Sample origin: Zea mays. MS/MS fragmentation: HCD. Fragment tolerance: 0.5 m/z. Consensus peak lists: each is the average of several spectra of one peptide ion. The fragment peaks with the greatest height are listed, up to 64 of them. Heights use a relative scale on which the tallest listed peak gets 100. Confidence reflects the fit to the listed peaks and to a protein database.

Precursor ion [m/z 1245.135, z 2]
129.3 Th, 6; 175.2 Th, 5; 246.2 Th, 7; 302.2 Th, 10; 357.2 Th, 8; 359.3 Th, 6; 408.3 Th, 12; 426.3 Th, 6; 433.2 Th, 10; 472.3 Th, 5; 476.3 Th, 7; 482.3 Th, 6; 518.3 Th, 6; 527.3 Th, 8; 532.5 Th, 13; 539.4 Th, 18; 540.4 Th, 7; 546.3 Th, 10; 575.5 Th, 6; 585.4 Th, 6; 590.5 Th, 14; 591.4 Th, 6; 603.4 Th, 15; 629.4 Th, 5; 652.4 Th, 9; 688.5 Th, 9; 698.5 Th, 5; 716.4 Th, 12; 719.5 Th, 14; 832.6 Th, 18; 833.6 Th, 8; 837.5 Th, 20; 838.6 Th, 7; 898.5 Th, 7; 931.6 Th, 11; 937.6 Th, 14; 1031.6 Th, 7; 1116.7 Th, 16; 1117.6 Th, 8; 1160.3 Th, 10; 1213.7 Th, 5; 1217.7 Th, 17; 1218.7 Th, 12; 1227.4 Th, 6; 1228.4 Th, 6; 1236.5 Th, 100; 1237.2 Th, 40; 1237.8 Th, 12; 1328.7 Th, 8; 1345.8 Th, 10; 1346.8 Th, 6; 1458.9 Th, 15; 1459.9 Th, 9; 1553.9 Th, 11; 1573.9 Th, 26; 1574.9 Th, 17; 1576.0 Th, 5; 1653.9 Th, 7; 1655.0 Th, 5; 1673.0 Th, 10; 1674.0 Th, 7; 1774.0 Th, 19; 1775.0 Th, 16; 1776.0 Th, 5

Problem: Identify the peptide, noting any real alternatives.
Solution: LGPGM(ox)MITVDLQTGQVLENTEVK - 90%; or LGPGMM(ox)ITVDLQTGQVLENTEVK - 10%

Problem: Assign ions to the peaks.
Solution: parent-H2O++ (1236.5), y14 (1573.9), y16 (1774.0), y7 (832.6), y11 (1217.7), y14 M+1 (1574.9), y16 M+1 (1775.0), y10 (1116.7), b6 (603.4), y13 (1458.9), y5 (590.5), y6 (719.5), y11 M+1 (1218.7), b7 (716.4), y8 (931.6), y12 (1345.8), y15 (1673.0), y21++ (1160.3), y13 M+1 (1459.9), a7 (688.5), y10 M+1 (1117.6), y12-NH3 (1328.7), y7 M+1 (833.6), y3-H2O (357.2), b10 (1031.6), b9-H2O (898.5), y15 M+1 (1674.0), y2 (246.2), y4 (476.3), a6 (575.5), y1-H2O (129.3), y5 M+1 (591.4), b6-H2O (585.4), y12 M+1 (1346.8), b5 (472.3), b7-H2O (698.5)

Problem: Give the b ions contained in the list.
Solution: b5, b6, b7 and b10.

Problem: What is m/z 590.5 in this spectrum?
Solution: For m/z 590.5, the assignment is y5: the last 5 residues (NTEVK), charge 1+.

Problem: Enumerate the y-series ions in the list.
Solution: y2, y4, y5, y6, y7, y8, y10, y11, y12, y13, y14, y15, y16 and y21.